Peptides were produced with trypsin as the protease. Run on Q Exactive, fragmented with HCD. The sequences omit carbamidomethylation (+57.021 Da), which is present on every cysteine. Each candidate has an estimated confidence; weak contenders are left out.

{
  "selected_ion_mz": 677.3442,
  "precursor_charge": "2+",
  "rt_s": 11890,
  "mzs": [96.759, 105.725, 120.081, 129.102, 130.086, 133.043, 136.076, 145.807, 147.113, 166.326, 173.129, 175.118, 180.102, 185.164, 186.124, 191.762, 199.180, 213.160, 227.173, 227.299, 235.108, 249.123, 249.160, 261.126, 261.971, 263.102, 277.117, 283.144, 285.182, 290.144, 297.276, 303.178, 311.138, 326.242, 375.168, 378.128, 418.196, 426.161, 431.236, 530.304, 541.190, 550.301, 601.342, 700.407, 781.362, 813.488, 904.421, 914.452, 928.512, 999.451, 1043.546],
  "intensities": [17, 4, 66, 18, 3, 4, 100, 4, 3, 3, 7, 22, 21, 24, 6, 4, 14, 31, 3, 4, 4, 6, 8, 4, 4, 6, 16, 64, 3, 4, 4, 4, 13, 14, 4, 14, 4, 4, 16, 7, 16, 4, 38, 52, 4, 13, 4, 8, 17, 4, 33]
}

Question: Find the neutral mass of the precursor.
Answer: The neutral mass is 1352.674 Da, from (m/z − 1.00728) × 2.

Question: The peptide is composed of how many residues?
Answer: Residue count: 11.

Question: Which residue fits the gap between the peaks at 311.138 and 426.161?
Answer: The residue mass of aspartate (D) is 115.027, which matches the gap of 115.023.

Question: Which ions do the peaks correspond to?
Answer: 175.118 is y1 +R, 303.178 is y2 +Q, 431.236 is y3 +Q, 530.304 is y4 +V, 601.342 is y5 +A, 700.407 is y6 +V, 813.488 is y7 +I, 928.512 is y8 +D, 1043.546 is y9 +D, 311.138 is b2 +YF, 426.161 is b3 +D, 541.190 is b4 +D, 283.144 is a2, 185.164 is int(IV-CO), 213.160 is int(IV), 235.108 is int(FD-CO), 263.102 is int(FD), 378.128 is int(FDD), 120.081 is Imm-F, 136.076 is Imm-Y

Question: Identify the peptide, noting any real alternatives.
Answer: YFDDIVAVQQR
Estimated confidence: very high

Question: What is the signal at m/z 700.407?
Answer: Ion: y6. m/z: 700.407. Corresponds to the last 6 residues (VAVQQR), charge 1+.

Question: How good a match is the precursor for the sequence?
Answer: Theoretical m/z 677.3435; mass error +1.0 ppm.

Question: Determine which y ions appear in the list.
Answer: y1, y2, y3, y4, y5, y6, y7, y8 and y9.